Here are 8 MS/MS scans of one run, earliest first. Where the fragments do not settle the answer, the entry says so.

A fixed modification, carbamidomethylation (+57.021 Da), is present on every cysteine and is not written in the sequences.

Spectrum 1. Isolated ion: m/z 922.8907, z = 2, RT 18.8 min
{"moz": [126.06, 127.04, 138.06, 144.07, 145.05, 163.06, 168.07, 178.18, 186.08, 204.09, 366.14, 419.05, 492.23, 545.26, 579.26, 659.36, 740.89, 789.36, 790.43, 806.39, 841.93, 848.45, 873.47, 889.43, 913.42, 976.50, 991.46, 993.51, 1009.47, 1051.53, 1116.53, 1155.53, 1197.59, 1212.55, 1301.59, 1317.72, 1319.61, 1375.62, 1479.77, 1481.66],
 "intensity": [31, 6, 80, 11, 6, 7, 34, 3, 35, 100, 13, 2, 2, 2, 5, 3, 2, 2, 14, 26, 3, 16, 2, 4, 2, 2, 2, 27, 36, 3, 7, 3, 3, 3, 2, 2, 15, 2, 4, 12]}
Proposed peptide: N(+1038.38)ISSEEK - 90%
Error: +5.4 ppm
What each peak is: 492.23 y4 | 579.26 y5 | 138.06 HexNAc fragment oxonium | 144.07 HexNAc fragment oxonium | 168.07 HexNAc-2H2O oxonium | 186.08 HexNAc-H2O oxonium | 204.09 HexNAc oxonium | 366.14 HexHexNAc oxonium | 806.39 Y0 | 1009.47 Y1 | 1155.53 Y1+Fuc | 1212.55 Y2

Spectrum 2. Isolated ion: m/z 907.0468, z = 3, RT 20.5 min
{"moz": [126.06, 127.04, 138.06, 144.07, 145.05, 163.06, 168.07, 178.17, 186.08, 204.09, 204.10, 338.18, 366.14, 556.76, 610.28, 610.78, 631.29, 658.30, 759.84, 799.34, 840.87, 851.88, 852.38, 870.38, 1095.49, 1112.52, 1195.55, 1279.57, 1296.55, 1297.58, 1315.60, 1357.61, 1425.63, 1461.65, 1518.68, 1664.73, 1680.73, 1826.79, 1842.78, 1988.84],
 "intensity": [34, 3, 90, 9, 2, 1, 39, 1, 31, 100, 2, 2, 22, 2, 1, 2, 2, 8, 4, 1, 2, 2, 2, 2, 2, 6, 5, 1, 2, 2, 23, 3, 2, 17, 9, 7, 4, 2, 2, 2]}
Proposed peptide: KNASNMEYR plus an N-glycan near 1607 Da; its composition is open - 90%
What each peak is: 338.18 y2 | 799.34 y6 | 870.38 y7 | 852.38 y7-H2O | 138.06 HexNAc fragment oxonium | 144.07 HexNAc fragment oxonium | 168.07 HexNAc-2H2O oxonium | 186.08 HexNAc-H2O oxonium | 204.09 HexNAc oxonium | 366.14 HexHexNAc oxonium | 556.76 Y0(2+) | 658.30 Y1(2+) | 759.84 Y2(2+) | 840.87 Y3(2+) | 1112.52 Y0 | 1315.60 Y1 | 1461.65 Y1+Fuc | 1518.68 Y2 | 1664.73 Y2+Fuc | 1680.73 Y3 | 1842.78 Y4

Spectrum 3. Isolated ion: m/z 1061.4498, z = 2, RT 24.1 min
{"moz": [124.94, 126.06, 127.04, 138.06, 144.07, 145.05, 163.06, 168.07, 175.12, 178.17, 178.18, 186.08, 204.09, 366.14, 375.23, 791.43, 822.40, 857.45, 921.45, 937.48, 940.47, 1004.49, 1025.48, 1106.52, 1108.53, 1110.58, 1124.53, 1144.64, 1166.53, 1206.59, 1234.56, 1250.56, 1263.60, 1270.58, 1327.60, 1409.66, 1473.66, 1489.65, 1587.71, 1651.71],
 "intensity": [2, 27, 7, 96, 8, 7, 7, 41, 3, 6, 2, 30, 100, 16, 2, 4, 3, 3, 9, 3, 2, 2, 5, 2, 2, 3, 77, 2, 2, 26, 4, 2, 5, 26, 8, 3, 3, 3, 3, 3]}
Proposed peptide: AM(+15.99)DNVTVR plus an N-glycan near 1200 Da; its composition is open - 90%
What each peak is: 175.12 y1 | 375.23 y3 | 138.06 HexNAc fragment oxonium | 144.07 HexNAc fragment oxonium | 168.07 HexNAc-2H2O oxonium | 186.08 HexNAc-H2O oxonium | 204.09 HexNAc oxonium | 366.14 HexHexNAc oxonium | 921.45 Y0 | 1124.53 Y1 | 1270.58 Y1+Fuc | 1327.60 Y2 | 1473.66 Y2+Fuc | 1489.65 Y3 | 1651.71 Y4

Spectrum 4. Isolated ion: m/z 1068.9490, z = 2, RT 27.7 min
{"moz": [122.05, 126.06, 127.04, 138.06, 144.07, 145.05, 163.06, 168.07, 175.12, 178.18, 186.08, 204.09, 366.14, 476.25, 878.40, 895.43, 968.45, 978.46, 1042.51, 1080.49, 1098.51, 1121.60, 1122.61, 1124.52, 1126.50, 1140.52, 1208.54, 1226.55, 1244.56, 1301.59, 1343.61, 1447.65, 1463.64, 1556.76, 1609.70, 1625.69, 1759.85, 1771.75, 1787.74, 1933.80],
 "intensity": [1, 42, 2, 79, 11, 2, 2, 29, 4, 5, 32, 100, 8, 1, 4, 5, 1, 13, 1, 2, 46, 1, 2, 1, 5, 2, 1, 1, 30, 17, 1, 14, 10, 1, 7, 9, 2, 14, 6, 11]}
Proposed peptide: SFN(+1241.45)ATAER - 90%
Error: +4.4 ppm
What each peak is: 175.12 y1 | 476.25 y4 | 138.06 HexNAc fragment oxonium | 144.07 HexNAc fragment oxonium | 168.07 HexNAc-2H2O oxonium | 186.08 HexNAc-H2O oxonium | 204.09 HexNAc oxonium | 366.14 HexHexNAc oxonium | 895.43 Y0 | 1098.51 Y1 | 1244.56 Y1+Fuc | 1301.59 Y2 | 1447.65 Y2+Fuc | 1463.64 Y3 | 1625.69 Y4 | 1787.74 Y5

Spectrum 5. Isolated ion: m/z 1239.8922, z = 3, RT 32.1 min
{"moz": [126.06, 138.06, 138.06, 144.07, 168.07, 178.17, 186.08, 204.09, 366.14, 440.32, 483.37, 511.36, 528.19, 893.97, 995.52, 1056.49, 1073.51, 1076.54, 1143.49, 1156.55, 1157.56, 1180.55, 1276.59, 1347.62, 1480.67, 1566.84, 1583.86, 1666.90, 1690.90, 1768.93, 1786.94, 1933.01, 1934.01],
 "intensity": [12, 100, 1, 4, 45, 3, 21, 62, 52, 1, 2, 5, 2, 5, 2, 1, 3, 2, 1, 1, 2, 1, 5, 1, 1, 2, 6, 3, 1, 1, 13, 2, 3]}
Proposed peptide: none found

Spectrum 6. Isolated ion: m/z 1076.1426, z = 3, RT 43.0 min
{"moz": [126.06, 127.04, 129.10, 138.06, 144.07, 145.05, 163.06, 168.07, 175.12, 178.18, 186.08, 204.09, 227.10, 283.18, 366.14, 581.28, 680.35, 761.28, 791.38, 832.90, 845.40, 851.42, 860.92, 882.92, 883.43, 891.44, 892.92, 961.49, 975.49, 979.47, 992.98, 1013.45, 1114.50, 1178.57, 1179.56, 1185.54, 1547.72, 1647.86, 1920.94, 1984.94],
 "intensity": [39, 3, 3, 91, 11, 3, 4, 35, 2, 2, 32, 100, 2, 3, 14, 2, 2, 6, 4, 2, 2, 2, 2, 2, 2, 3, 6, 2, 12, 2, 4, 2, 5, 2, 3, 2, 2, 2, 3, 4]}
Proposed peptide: ISPGKN(+1444.53)ATGM(+15.99)EVGWYR - 90%
Error: +4.8 ppm
What each peak is: 175.12 y1 | 581.28 y4 | 680.35 y5 | 1013.45 y8 | 1114.50 y9 | 1185.54 y10 | 791.38 y14(2+) | 138.06 HexNAc fragment oxonium | 144.07 HexNAc fragment oxonium | 168.07 HexNAc-2H2O oxonium | 186.08 HexNAc-H2O oxonium | 204.09 HexNAc oxonium | 366.14 HexHexNAc oxonium | 891.44 Y0(2+) | 992.98 Y1(2+) | 1984.94 Y1 | 283.18 PGK internal

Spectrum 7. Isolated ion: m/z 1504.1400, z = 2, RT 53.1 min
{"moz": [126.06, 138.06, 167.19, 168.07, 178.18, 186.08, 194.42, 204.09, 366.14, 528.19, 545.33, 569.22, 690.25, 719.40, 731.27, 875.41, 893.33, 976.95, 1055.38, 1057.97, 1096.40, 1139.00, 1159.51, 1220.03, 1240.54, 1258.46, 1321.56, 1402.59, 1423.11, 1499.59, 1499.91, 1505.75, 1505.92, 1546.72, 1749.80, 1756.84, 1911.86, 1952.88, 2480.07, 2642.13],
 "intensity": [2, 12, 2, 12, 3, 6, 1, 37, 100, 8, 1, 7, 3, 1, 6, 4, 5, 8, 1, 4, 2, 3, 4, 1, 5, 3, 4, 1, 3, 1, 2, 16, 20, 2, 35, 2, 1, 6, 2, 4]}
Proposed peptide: no confident match

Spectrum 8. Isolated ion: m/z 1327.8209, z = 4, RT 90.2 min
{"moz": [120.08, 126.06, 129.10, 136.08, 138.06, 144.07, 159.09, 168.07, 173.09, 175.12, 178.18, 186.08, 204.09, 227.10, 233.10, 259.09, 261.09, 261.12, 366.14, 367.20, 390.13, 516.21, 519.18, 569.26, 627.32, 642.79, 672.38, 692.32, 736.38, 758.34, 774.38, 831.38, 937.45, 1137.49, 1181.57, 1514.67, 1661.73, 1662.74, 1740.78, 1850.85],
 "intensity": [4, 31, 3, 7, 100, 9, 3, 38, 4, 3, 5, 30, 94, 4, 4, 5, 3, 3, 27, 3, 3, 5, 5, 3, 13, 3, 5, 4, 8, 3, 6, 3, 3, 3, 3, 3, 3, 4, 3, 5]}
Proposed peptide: none found

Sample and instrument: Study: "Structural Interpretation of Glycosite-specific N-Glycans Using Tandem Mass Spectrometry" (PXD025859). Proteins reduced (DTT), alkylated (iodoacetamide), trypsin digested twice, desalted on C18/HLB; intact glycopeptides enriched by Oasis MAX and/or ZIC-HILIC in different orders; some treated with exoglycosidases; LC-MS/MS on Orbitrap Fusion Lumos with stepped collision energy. Sample conditions: organism: Mus musculus; material: brain; treatment: sialidase. Proteolytic enzyme: trypsin. The mass spectrometer used was Orbitrap Fusion Lumos, with HCD as the fragmentation method.